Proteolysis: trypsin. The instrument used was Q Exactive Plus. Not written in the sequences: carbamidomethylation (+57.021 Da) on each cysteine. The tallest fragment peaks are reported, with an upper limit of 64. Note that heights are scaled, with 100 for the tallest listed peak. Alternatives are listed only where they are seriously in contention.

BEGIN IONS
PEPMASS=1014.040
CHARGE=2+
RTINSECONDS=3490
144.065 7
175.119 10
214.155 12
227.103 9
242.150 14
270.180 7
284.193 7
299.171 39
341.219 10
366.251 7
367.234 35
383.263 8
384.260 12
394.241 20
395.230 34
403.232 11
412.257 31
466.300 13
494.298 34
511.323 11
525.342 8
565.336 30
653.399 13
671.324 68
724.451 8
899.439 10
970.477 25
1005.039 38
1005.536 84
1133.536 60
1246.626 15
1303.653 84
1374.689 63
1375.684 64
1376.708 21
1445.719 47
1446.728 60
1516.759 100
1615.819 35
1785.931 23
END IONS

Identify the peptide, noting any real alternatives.
QIGLVAAAGIYALDHMVER
Est. probability: 99%

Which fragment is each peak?
- y(14), 1516.759
- precursor-NH3^2, 1005.536
- y(11), 1303.653
- y(5), 671.324
- y(12)+i, 1375.684
- y(12), 1374.689
- y(9), 1133.536
- y(13)+i, 1446.728
- y(13), 1445.719
- b(3), 299.171
- precursor-H2O^2, 1005.039
- y(15), 1615.819
- b(5)-NH3, 494.298
- b(4)-NH3, 395.230
- b(4), 412.257
- b(6)-NH3, 565.336
- y(8), 970.477
- y(17), 1785.931
- b(4)-H2O, 394.241
- y(10), 1246.626
- b(2), 242.150
- b(7), 653.399
- a(4), 384.260
- a(2), 214.155
- b(5), 511.323
- y(3), 403.232
- int GLVA, 341.219
- y(7), 899.439
- y(1), 175.119
- int IGLV, 383.263
- int GLV, 270.180

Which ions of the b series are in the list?
b2, b3, b4, b5 and b7.

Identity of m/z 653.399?
m/z 653.399 is assigned as b(7), that is, the first 7 residues (QIGLVAA), charge 1+.

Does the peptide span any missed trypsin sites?
No site was missed.

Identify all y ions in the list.
y1, y3, y5, y7, y8, y9, y10, y11, y12, y13, y14, y15 and y17.